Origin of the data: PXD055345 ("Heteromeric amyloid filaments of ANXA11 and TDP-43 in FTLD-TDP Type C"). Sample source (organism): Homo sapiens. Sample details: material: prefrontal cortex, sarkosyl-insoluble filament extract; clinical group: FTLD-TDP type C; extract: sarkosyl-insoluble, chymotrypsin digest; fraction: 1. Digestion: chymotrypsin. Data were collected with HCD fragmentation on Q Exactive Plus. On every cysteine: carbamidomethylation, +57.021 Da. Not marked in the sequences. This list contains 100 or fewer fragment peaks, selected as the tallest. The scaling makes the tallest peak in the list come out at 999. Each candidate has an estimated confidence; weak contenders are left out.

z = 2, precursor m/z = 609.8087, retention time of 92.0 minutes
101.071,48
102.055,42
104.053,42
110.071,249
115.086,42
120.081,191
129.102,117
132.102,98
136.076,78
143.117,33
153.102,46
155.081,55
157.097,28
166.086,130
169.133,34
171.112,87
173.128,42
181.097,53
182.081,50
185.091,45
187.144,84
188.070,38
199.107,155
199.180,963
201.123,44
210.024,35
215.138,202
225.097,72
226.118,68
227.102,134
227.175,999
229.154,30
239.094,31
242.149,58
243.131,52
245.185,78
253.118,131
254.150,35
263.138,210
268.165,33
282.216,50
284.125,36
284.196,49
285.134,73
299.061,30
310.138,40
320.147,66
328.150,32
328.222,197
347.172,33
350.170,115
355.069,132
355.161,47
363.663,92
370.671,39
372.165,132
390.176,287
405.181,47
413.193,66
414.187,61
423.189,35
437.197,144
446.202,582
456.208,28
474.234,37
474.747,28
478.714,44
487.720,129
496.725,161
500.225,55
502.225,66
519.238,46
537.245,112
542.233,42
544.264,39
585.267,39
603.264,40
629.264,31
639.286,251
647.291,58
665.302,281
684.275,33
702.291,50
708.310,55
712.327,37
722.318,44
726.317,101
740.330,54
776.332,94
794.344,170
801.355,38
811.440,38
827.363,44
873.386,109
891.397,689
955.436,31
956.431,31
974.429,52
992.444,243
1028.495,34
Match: LLTPEGAFHSF
Confidence: very strong, 99%
Alternative assignments: n/a
Chemical formula: C58H83N13O16; Monoisotopic mass: 1217.6081 Da; Share of listed intensity explained: 71%; Source protein: Heat shock 70 kDa protein 12B (HSPA12B, Q96MM6); Organism: Homo sapiens
Explained peaks: 227.175 b2, 199.180 a2, 891.397 y8, 446.202 y8^2, 390.176 y3, 665.302 y6, 639.286 PEGAFH internal, 110.071 imm(H), 992.444 y9, 215.138 LT internal, 328.222 b3, 120.081 imm(F), 794.344 y7, 496.725 y9^2, 199.107 TP internal, 437.197 y8-H2O^2, 227.102 PE internal, 372.165 y3-H2O, 253.118 y2, 166.086 y1, 487.720 y9-H2O^2, 537.245 y4, 873.386 y8-H2O, 776.332 y7-H2O, 171.112 TP-CO internal, 187.144 LT-CO internal, 285.134 FH internal, 225.097 HS internal, 502.225 PEGAF internal, 413.193 GAFH internal, 647.291 y6-H2O, 181.097 TP-H2O internal, 974.429 y9-H2O, 355.161 PEGA internal, 519.238 y4-H2O, 102.055 imm(E), 310.138 TPE-H2O internal, 544.264 y10-H2O^2, 811.440 b8-H2O, 284.125 PEG internal, 328.150 TPE internal, 474.747 b9-H2O^2